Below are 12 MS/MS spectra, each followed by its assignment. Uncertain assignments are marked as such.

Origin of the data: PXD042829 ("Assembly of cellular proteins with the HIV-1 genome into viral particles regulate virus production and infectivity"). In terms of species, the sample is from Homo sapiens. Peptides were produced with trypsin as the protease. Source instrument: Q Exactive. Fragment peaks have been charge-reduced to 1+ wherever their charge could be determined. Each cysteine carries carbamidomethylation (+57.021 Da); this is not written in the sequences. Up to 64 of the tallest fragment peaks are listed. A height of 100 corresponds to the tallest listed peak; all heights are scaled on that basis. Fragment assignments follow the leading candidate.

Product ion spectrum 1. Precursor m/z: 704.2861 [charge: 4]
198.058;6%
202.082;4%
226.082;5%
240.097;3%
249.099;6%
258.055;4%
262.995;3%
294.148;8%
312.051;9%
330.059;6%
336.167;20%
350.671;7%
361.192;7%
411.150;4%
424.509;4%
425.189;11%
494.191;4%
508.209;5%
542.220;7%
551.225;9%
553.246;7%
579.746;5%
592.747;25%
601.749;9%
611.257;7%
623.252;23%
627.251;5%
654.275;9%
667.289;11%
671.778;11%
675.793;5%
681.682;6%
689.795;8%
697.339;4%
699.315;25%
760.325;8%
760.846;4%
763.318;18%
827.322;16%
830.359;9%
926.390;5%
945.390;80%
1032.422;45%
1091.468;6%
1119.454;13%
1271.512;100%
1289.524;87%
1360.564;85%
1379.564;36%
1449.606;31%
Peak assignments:
  294.15 y2 +M(ox)K
  425.19 y3 +M
  553.25 y4 +Q
  667.29 y5 +N
  827.32 y6 +C
  699.32 b5
  830.36 b6 +M
  945.39 b7 +D
  1032.42 b8 +S
  1119.45 b9 +S
  654.28 b11^2+ +TS
  689.80 b12^2+ +A
  1449.61 b13 +A
  361.19 y3-CH4SO
  926.39 y7-CH4SO
  508.21 b8-NH3^2+
  551.23 b9-H2O^2+
  601.75 b10-H2O^2+
  1289.52 b11-H2O
  1360.56 b12-H2O
  202.08 int SN
Possible peptides:
1. FER(cit)QHMDSSTSAASSSNYCNQMM(ox)K (confidence 0.50)
2. FERQ(deam)HMDSSTSAASSSNYCNQMM(ox)K (confidence 0.40)
Positional isomers that this scan does not fully resolve.

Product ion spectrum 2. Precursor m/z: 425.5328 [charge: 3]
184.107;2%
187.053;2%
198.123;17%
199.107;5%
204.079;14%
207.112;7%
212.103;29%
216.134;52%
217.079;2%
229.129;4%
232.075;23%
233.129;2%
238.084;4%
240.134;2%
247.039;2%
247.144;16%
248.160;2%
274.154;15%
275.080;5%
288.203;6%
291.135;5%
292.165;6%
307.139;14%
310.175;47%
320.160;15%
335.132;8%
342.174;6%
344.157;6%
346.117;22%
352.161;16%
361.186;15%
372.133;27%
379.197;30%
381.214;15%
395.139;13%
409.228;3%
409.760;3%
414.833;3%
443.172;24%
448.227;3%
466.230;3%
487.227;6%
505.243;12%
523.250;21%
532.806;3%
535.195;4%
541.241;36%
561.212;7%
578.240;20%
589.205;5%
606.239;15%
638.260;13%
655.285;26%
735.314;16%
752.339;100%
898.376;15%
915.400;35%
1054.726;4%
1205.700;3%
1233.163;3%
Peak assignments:
  310.18 y2 +YK
  381.21 y3 +A
  541.24 y4 +C
  655.29 y5 +N
  752.34 y6 +P
  915.40 y7 +Y
  523.25 b5
  292.17 y2-H2O
  638.26 y5-NH3
  735.31 y6-NH3
  898.38 y7-NH3
  342.17 b4-H2O
  505.24 b5-H2O
  184.11 int PN-CO
  198.12 int SK-H2O
  204.08 int CA-CO
  212.10 int PN
  216.13 int SK
  232.08 int CA
  275.08 int NC
  346.12 int NCA
  361.19 int SKY-H2O
  372.13 int PNC
  379.20 int SKY
  395.14 int CAY
  443.17 int PNCA
  466.23 int SSKY
  535.20 int YPNC
Possible peptides:
1. GSSKYPNCAYK (confidence 0.99)

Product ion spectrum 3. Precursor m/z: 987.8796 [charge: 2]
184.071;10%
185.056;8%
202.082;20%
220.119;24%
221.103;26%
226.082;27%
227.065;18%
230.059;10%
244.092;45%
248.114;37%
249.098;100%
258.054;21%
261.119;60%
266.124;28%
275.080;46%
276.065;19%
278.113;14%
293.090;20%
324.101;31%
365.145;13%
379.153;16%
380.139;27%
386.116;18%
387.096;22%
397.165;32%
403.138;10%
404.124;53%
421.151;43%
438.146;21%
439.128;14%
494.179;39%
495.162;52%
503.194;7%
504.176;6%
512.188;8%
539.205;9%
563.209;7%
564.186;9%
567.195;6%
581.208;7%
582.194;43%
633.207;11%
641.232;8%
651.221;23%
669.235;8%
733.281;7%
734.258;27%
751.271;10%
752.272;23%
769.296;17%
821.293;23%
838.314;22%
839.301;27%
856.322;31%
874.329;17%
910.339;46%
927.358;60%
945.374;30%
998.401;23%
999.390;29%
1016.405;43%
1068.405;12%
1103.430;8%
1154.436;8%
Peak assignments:
  261.12 y2 +NQ
  421.15 y3 +C
  266.12 b2 +QH
  397.17 b3 +M
  512.19 b4 +D
  874.33 b8
  945.37 b9 +A
  1016.41 b10 +A
  1103.43 b11 +S
  244.09 y2-NH3
  403.14 y3-H2O
  404.12 y3-NH3
  567.20 y4-NH3
  248.11 b2-H2O
  249.10 b2-NH3
  379.15 b3-H2O
  380.14 b3-NH3
  494.18 b4-H2O
  495.16 b4-NH3
  581.21 b5-H2O
  582.19 b5-NH3
  669.24 b6-NH3
  769.30 b7-H2O
  856.32 b8-H2O
  927.36 b9-H2O
  998.40 b10-H2O
  999.39 b10-NH3
  184.07 int SN-H2O
  202.08 int SN
  275.08 int CN
  278.11 int NY
  324.10 int YC
  365.15 int SNY
  438.15 int NYC
Possible peptides:
1. QHMDSSTSAASSSNYCNQ (confidence 0.99)

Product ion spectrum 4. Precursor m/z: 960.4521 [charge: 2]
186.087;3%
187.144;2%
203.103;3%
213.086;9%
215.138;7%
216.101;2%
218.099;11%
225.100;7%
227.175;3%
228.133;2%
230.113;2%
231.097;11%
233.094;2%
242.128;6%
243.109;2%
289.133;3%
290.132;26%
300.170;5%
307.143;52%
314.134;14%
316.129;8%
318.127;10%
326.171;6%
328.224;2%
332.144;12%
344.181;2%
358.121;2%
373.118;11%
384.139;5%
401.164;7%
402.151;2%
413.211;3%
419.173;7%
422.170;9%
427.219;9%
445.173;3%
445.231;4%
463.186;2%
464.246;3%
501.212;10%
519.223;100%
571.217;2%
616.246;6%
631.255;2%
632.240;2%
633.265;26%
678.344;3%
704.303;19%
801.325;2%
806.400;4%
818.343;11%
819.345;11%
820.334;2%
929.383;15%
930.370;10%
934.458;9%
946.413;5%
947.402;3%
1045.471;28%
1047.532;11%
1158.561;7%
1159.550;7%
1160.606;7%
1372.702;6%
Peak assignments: none
Possible peptides: unknown

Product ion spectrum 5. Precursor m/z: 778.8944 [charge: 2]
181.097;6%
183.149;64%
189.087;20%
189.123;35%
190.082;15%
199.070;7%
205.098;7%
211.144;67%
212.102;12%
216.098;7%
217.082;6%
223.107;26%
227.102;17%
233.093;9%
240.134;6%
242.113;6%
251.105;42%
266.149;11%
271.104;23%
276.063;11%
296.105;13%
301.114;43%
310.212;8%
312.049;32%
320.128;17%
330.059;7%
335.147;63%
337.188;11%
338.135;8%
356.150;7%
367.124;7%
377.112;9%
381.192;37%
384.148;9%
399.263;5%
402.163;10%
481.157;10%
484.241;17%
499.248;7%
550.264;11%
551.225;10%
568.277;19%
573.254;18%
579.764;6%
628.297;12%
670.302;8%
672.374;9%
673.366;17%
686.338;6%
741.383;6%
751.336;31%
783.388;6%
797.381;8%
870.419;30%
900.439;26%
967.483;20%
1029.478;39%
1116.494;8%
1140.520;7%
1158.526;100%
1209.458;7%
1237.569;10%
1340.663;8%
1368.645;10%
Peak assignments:
  189.12 y2 +VA
  399.26 y4 +PL
  900.44 b10
  1029.48 b11 +E
  1158.53 b12 +E
  579.76 b12^2+
  628.30 b13^2+ +P
  1368.65 b14 +L
  271.10 b4-H2O
  568.28 b7-H2O
  1140.52 b12-H2O
  1237.57 b13-H2O
  1340.66 a14
  242.11 int SGP
  310.21 int PLV
Possible peptides:
1. SGSGPSLKGEEEPLVA (confidence 0.75)
2. something unlisted (confidence 0.25)

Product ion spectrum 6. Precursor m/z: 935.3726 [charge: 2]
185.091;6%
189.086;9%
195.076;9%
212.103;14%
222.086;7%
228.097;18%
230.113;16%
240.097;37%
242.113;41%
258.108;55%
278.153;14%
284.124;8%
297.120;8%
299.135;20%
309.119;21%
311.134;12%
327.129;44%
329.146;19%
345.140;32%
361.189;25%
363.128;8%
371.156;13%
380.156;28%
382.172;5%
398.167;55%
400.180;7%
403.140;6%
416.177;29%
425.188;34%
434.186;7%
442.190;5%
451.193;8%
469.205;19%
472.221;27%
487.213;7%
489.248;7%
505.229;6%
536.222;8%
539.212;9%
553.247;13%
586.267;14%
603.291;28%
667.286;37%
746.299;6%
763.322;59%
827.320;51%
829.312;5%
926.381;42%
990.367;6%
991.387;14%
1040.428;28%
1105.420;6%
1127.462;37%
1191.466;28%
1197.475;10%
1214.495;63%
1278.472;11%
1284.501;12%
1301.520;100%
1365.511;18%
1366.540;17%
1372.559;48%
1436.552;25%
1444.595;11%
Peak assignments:
  278.15 y2 +MK
  425.19 y3 +M(ox)
  553.25 y4 +Q
  667.29 y5 +N
  827.32 y6 +C
  990.37 y7 +Y
  1191.47 y9 +SN
  1278.47 y10 +S
  1365.51 y11 +S
  1436.55 y12 +A
  434.19 b5
  505.23 b6 +A
  361.19 y3-CH4SO
  489.25 y4-CH4SO
  536.22 y4-NH3
  603.29 y5-CH4SO
  763.32 y6-CH4SO
  1040.43 y8-CH4SO
  1127.46 y9-CH4SO
  1214.50 y10-CH4SO
  1301.52 y11-CH4SO
  1372.56 y12-CH4SO
  258.11 b3-H2O
  345.14 b4-H2O
  416.18 b5-H2O
  487.21 b6-H2O
  926.38 p-H2O^2+
  212.10 int SAA-H2O
  230.11 int SAA
  403.14 int CNQ
Possible peptides:
1. SSTSAASSSNYCNQM(ox)MK (confidence 0.90)
2. SSTSAASSSNYCNQMM(ox)K (confidence 0.05)
Positional isomers that this scan does not fully resolve.

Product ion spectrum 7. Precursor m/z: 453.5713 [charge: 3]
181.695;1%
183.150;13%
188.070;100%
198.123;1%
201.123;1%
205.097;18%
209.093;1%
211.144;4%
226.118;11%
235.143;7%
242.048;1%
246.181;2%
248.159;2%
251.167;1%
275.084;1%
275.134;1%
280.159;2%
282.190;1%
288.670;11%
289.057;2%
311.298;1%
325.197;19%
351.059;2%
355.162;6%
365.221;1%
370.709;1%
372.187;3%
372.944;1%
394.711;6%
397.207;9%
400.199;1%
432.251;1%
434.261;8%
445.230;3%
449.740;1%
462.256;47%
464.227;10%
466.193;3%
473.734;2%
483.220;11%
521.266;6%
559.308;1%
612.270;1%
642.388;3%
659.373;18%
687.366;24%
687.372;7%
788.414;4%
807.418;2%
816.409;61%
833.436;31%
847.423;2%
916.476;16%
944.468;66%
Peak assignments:
  205.10 y1 +W
  325.20 b3 +PAR
  462.26 b4 +H
  559.31 b5 +P
  280.16 b5^2+
  687.37 b6 +Q
  816.41 b7 +E
  944.47 b8 +Q
  521.27 b9^2+ +P
  445.23 b4-NH3
  400.20 b7-NH3^2+
  464.23 b8-NH3^2+
  434.26 a4
  659.37 a6
  788.41 a7
  916.48 a8
  183.15 int PL-CO
  198.12 int PQ-CO
  211.14 int PL
  226.12 int PQ
  355.16 int PQE
  483.22 int PQEQ
Possible peptides:
1. PARHPQEQPLW (confidence 0.99)

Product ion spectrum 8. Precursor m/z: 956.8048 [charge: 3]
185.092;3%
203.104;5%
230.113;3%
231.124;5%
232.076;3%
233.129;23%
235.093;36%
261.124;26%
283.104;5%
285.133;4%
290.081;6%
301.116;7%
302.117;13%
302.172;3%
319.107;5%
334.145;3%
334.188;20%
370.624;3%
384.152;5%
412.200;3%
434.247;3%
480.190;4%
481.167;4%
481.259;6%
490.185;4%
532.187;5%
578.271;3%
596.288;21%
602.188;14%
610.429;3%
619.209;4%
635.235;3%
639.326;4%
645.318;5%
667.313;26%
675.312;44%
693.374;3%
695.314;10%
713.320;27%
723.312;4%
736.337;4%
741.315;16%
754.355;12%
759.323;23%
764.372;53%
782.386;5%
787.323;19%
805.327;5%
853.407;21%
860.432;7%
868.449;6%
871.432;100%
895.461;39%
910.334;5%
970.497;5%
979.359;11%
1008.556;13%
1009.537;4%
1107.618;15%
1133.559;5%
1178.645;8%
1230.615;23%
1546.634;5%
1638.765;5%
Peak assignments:
  675.31 y6
  871.43 y8 +PV
  970.50 y9 +V
  1133.56 y10 +Y
  1230.62 y11 +P
  203.10 b2 +TT
  645.32 b6
  782.39 b7 +H
  895.46 b8 +I
  1008.56 b9 +I
  1107.62 b10 +V
  1178.65 b11 +A
  1638.77 b15
  853.41 y8-H2O
  185.09 b2-H2O
  764.37 b7-H2O
  754.36 b14-NH3^2+
  230.11 int TQ
  232.08 int AC
  233.13 int PY-CO
  261.12 int PY
  283.10 int EGN-H2O
  285.13 int HF
  290.08 int CE
  301.12 int EGN
  334.19 int PVH
  481.26 int PVHF
  693.37 int PYVPVH
Possible peptides:
1. TTQAN(deam)KHIIVACEGNPYVPVHFDASV (confidence 0.65)
2. TTQ(deam)ANKHIIVACEGNPYVPVHFDASV (confidence 0.20)
3. something unlisted (confidence 0.15)
Positional isomers that this scan does not fully resolve.

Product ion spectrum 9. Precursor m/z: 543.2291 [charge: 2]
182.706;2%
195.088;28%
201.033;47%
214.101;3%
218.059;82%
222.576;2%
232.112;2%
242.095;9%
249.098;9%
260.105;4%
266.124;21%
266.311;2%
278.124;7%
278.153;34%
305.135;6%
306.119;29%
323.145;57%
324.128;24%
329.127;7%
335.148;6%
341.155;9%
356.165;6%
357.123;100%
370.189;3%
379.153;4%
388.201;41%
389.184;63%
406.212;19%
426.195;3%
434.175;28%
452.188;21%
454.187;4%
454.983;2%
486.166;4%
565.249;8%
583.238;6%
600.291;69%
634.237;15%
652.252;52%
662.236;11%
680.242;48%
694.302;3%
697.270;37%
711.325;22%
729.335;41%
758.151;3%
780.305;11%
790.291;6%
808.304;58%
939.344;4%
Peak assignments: none
Possible peptides: unassigned

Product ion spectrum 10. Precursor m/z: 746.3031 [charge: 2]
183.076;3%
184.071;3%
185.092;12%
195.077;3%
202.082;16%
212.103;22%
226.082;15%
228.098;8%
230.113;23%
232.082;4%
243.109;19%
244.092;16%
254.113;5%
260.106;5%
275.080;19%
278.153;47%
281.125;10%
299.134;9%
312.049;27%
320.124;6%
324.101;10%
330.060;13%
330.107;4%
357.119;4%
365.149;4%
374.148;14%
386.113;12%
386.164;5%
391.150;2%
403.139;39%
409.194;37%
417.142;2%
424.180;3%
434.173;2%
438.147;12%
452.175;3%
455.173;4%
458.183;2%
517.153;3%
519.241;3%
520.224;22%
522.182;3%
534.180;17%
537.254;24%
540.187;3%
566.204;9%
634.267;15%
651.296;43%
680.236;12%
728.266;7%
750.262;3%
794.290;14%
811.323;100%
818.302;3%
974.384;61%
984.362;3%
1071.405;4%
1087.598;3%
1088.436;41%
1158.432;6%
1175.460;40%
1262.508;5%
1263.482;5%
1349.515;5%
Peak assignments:
  278.15 y2 +MK
  409.19 y3 +M
  537.25 y4 +Q
  651.30 y5 +N
  811.32 y6 +C
  974.38 y7 +Y
  1088.44 y8 +N
  1175.46 y9 +S
  1262.51 y10 +S
  1349.52 y11 +S
  230.11 b3 +AAS
  519.24 y4-H2O
  520.22 y4-NH3
  634.27 y5-NH3
  794.29 y6-NH3
  1071.41 y8-NH3
  1158.43 y9-NH3
  212.10 b3-H2O
  299.13 b4-H2O
  386.16 b5-H2O
  184.07 int SN-H2O
  202.08 int SN
  243.11 int NQ
  260.11 int QM
  275.08 int CN
  324.10 int YC
  374.15 int NQM
  403.14 int CNQ
  438.15 int NYC
  452.18 int SSNY
  534.18 int CNQM
  566.20 int YCNQ
Possible peptides:
1. AASSSNYCNQMMK (confidence 0.99)

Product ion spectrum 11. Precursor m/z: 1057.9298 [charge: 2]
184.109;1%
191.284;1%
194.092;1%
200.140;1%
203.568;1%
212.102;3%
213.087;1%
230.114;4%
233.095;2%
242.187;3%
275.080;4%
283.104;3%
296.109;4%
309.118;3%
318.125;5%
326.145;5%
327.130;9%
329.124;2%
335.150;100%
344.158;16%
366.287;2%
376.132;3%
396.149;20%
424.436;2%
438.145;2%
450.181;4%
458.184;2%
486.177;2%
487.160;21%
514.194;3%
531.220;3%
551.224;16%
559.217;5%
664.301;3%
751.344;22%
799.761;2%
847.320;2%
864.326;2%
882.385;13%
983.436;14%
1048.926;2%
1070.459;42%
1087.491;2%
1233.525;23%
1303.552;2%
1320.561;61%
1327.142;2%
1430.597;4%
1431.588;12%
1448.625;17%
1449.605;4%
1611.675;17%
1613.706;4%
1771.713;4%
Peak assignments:
  335.15 y2 +CR
  450.18 y3 +D
  551.22 y4 +T
  664.30 y5 +I
  751.34 y6 +S
  882.39 y7 +M
  983.44 y8 +T
  1070.46 y9 +S
  1233.53 y10 +Y
  1320.56 y11 +S
  1448.63 y12 +Q
  1611.68 y13 +Y
  1771.71 y14 +C
  230.11 b2 +QT
  344.16 b3 +N
  318.13 y2-NH3
  1303.55 y11-NH3
  1430.60 y12-H2O
  1431.59 y12-NH3
  212.10 b2-H2O
  213.09 b2-NH3
  326.15 b3-H2O
  327.13 b3-NH3
  486.18 b4-H2O
  487.16 b4-NH3
  864.33 b7-H2O
  1048.93 p-H2O^2+
  233.10 int TM
  275.08 int NC
  376.13 int TNC
  438.15 int NCY
Possible peptides:
1. QTNCYQSYSTMSITDCR (confidence 0.99)

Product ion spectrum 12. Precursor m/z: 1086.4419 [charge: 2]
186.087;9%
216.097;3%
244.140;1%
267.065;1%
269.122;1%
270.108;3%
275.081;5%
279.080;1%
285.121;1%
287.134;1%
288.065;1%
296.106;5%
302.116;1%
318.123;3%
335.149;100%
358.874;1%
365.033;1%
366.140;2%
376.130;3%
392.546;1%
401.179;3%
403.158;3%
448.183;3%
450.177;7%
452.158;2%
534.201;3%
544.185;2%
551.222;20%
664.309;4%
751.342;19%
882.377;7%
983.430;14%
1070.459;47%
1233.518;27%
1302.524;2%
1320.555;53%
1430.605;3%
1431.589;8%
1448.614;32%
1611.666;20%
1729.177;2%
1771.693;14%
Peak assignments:
  335.15 y2 +CR
  450.18 y3 +D
  551.22 y4 +T
  664.31 y5 +I
  751.34 y6 +S
  882.38 y7 +M
  983.43 y8 +T
  1070.46 y9 +S
  1233.52 y10 +Y
  1320.56 y11 +S
  1448.61 y12 +Q
  1611.67 y13 +Y
  1771.69 y14 +C
  186.09 b2 +GQ
  287.13 b3 +T
  401.18 b4 +N
  318.12 y2-NH3
  534.20 y4-NH3
  1302.52 y11-H2O
  1430.61 y12-H2O
  1431.59 y12-NH3
  269.12 b3-H2O
  270.11 b3-NH3
  544.19 b5-NH3
  216.10 int TN
  275.08 int NC
  376.13 int TNC
  452.16 int CYQ
Possible peptides:
1. GQTNCYQSYSTMSITDCR (confidence 0.99)